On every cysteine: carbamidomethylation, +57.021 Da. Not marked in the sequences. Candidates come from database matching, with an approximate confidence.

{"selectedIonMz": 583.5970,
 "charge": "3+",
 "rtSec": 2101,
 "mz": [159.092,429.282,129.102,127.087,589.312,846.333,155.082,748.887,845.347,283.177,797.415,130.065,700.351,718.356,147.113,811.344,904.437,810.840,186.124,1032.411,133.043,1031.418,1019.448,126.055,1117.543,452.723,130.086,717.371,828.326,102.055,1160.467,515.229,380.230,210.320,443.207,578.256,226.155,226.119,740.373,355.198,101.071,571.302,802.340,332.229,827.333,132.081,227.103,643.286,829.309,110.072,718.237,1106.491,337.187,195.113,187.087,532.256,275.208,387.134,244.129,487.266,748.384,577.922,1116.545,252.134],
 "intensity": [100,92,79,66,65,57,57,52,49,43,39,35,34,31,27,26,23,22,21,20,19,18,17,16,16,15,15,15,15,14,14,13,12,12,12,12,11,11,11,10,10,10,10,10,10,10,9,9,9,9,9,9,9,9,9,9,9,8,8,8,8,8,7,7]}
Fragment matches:
147.113 y1
275.208 y2
332.229 y3
429.282 y4
589.312 y5
718.356 y6
904.437 y7
452.723 y7++
1106.491 y9
810.840 y13++
226.155 b2
355.198 b3
515.229 b4
643.286 b5
845.347 b7
1031.418 b8
1160.467 b9
129.102 y1-H2O
130.086 y1-NH3
337.187 b3-H2O
827.333 b7-H2O
828.326 b7-NH3
577.922 precursor-NH3+++
127.087 internal-PG-CO
155.082 internal-PG
186.124 internal-GK
227.103 internal-PE
283.177 internal-PGK
387.134 internal-PEC
443.207 internal-CPGK
101.071 imm(Q)
102.055 imm(E)
133.043 imm(C(cam))
159.092 imm(W)
578.256 precursor-NH3+++ iso1
811.344 y13++ iso1
Rank 1: KPECQSDWQ[Deamidated]CPGKK, 0.99
Mods: deamidation on Q9
Molecular formula: C73H113N21O25S2
Monoisotopic mass: 1747.7658 Da
Precursor mass error: +1.9 ppm
Intensity explained: 67%

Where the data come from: In terms of species, the sample is from Homo sapiens. Sample conditions: material: stimulated saliva; extract: LysC and trypsin digest; method: nano-LC C18 reversed phase, Q Exactive HF, top12 DDA HCD. Cleaved with trypsin. MS/MS fragmentation: HCD.